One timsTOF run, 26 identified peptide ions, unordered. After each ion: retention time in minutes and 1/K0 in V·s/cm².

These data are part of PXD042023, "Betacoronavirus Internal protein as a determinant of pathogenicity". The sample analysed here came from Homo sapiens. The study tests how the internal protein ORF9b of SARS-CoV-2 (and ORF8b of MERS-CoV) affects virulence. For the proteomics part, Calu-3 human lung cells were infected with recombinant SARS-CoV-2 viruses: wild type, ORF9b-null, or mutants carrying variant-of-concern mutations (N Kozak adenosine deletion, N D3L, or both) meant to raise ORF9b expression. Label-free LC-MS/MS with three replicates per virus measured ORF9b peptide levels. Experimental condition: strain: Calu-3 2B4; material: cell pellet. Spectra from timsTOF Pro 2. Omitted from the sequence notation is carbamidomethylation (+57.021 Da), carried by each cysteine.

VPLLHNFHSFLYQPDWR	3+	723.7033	43.4	0.915
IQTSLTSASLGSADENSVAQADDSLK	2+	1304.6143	38.4	1.315
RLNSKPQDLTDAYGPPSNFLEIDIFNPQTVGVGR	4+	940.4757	50.4	0.926
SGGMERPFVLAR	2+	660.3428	27.0	0.951
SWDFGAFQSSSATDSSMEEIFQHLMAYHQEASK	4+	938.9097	52.9	1.059
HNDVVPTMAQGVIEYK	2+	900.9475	35.9	1.111
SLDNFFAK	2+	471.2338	35.0	0.807
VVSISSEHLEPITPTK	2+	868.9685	31.6	1.154
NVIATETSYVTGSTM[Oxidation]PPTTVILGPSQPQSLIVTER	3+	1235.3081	48.7	1.183
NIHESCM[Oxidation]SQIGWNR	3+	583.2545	19.9	0.823
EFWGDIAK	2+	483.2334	35.5	0.808
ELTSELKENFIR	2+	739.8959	34.4	1.031
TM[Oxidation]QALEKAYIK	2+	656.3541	35.7	0.969
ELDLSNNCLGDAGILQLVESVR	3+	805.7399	54.9	1.026
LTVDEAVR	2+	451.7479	21.3	0.786
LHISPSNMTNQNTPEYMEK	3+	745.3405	29.7	0.916
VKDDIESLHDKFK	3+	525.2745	20.1	0.819
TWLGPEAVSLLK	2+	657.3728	46.0	0.947
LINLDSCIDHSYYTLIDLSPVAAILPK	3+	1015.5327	56.8	1.063
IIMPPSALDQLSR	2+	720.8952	42.1	1.005
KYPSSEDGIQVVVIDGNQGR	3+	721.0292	33.6	0.982
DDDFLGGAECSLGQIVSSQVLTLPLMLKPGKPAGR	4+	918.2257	56.4	1.061
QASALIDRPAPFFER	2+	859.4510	37.3	1.121
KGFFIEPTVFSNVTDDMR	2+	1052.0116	46.8	1.222
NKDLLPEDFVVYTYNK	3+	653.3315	42.5	0.917
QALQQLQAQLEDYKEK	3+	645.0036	36.5	0.929